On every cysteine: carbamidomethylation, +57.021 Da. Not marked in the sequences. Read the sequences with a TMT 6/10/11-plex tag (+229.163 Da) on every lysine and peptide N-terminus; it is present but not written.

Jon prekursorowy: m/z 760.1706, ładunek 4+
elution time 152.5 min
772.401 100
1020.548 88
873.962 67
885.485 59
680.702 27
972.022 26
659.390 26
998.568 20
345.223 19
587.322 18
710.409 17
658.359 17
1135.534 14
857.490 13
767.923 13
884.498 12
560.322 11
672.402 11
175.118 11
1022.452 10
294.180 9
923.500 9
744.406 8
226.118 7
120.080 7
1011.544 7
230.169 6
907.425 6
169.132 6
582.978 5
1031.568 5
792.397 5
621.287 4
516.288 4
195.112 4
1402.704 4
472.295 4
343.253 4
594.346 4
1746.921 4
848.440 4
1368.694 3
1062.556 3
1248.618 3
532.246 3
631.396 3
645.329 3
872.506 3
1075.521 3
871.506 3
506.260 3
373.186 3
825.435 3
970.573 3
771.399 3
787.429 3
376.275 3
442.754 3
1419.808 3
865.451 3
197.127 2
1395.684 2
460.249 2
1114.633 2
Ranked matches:
#1 IEDANLIPPVPDDKFQDLVDAVR - near certain, 99%
Formula: C131[13C]8H223N31[15N]2O42
Monoisotopic mass: 3036.6537 Da
Error: -0.1 ppm
Share of listed intensity explained: 80%
Source protein: Thrombospondin 1 (THBS1, A0ABI7YQD1)
Protein's organism: Felis catus
Explained peaks: 772.401 b5+, 1020.548 y16++, 873.962 y13++, 885.485 b6+, 680.702 y16+++, 972.022 y15++, 998.568 b7+, 345.223 y3+, 587.322 b3+, 710.409 y10++, 658.359 b4+, 857.490 a6+, 767.923 y11++, 672.402 y6+, 175.118 y1+, 294.180 int PPV, 923.500 y14++, 744.406 a5+, 120.080 imm F, 1011.544 y16-H2O++, 230.169 cleaved tag, 169.132 int PV-CO, 582.978 y13+++, 621.287 int PPVPDD, 195.112 int PP, 472.295 b2+, 343.253 b1+, 1746.921 y13+, 1062.556 y9+, 506.260 int PPVPD, 825.435 y12++, 970.573 a7+, 787.429 y7+, 1419.808 y10+, 865.451 y13-NH3++, 197.127 int PV, 460.249 y4+

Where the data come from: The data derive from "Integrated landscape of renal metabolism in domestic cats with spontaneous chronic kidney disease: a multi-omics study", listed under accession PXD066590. Source species: Felis catus. Cleavage enzyme: trypsin. Analysis was carried out on Orbitrap Fusion Lumos.